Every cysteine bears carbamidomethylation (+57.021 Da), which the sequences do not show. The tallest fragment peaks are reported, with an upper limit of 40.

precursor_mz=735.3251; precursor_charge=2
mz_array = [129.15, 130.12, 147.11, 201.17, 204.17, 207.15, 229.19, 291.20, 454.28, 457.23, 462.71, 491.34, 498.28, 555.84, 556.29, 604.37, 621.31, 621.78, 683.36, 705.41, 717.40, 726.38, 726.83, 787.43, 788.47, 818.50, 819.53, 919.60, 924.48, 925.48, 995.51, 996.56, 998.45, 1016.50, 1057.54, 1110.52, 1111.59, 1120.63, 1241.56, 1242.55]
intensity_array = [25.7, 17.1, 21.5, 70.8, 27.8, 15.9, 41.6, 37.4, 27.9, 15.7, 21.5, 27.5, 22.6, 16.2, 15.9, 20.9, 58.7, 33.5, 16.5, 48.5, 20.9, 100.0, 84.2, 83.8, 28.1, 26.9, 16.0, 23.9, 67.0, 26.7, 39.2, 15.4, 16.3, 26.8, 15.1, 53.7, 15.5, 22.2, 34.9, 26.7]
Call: EVMDAHGFEYSGK (99%)
PTMs: none
Formula: C64H92N16O22S
Theoretical neutral mass: 1468.6293 Da
Mass error: +4.3 ppm
Matched intensity: 71%
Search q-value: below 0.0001
Order not fixed by the main ion series: E1-V2, G7-E9
Fragment ions: 726.38 [p-H2O++], 787.43 [y_7+], 201.17 [a_2+], 924.48 [y_8+], 621.31 [y_11++], 1110.52 [y_10+], 229.19 [b_2+], 995.51 [y_9+], 291.20 [y_3+], 1241.56 [y_11+], 788.47 [y_7+ 13C], 454.28 [y_4+], 204.17 [y_2+], 1016.50 [b_9+], 925.48 [y_8+ 13C], 1242.55 [y_11+ 13C], 129.15 [y_1-H2O+], 498.28 [y_9++], 147.11 [y_1+], 462.71 [y_8++], 683.36 [b_6+], 998.45 [b_9-H2O+], 555.84 [y_10++], 457.23 [b_4-H2O+], 1111.59 [y_10+ 13C], 996.56 [y_9+ 13C]

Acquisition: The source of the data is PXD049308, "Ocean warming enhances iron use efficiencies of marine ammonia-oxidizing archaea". The sample was sourced from Nitrosopumilus maritimus SCM1. Sample details: strain: SCM1; material: whole cells; medium: trace metal clean medium with 1 mM ammonia. Proteins were proteolysed with trypsin. What were the spectra measured on? Orbitrap Fusion. Expect fragment mass errors of up to 0.5 m/z.